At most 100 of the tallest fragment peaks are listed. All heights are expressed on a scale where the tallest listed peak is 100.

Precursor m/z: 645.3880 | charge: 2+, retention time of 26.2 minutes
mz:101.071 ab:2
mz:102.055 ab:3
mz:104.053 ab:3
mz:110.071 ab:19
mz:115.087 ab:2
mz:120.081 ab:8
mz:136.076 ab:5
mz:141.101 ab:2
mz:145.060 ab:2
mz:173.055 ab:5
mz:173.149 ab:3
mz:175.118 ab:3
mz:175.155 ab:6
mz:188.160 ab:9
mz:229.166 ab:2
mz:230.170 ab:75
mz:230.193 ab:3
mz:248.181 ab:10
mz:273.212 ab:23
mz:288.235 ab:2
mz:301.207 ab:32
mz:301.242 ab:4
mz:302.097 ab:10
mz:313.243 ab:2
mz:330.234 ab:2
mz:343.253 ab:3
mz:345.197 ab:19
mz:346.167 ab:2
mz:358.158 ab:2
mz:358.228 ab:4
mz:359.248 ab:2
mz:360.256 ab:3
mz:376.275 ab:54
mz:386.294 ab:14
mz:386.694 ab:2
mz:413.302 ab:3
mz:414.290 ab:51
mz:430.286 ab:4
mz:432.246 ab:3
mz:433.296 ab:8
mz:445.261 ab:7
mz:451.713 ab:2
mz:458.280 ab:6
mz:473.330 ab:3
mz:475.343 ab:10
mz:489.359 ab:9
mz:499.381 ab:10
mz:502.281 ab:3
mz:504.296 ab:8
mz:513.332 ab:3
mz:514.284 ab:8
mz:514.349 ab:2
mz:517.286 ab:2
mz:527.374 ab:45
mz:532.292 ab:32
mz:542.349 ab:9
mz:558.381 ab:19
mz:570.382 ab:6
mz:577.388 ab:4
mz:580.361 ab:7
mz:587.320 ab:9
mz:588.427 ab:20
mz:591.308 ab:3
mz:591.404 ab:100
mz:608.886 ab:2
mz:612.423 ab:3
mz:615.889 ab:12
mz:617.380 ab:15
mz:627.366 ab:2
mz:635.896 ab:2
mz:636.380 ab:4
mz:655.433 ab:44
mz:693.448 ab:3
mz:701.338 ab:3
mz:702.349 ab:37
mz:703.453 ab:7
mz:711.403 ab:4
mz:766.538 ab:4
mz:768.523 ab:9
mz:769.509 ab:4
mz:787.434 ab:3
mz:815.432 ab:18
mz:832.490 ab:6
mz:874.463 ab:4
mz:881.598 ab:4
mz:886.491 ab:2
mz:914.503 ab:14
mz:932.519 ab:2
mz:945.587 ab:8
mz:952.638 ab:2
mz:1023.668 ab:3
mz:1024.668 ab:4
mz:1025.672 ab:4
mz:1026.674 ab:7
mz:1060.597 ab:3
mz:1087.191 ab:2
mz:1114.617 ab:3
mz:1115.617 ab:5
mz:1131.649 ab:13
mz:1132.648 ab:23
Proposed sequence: [TMT6plex]-DIEDLVK[TMT6plex] - 80% or [TMT6plex]-DLEDLVK[TMT6plex] - 20%
The I/L forms fit the peaks equally well.
Observed mass: 1288.761 Da
What each peak is (top candidate): [(102.055, "E immonium"), (230.170, "cleaved tag"), (345.197, "b1"), (358.158, "int(IED)"), (359.248, "y1-NH3"), (376.275, "y1"), (430.286, "a2"), (458.280, "b2"), (475.343, "y2"), (587.320, "b3"), (588.427, "y3"), (636.380, "precursor-H2O++"), (702.349, "b4"), (703.453, "y4"), (787.434, "a5"), (815.432, "b5"), (832.490, "y5"), (914.503, "b6"), (945.587, "y6")]

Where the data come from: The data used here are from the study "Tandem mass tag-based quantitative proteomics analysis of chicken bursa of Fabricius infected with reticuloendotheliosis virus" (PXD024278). Sample source (organism): Gallus gallus. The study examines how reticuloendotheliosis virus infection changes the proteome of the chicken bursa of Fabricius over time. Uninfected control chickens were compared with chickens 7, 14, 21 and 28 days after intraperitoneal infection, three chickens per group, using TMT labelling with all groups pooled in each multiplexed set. The sample: strain: specific-pathogen-free chicken; material: bursa of Fabricius; fraction: 5. The digest was prepared with trypsin. How were the spectra acquired? On Q Exactive Plus, using HCD.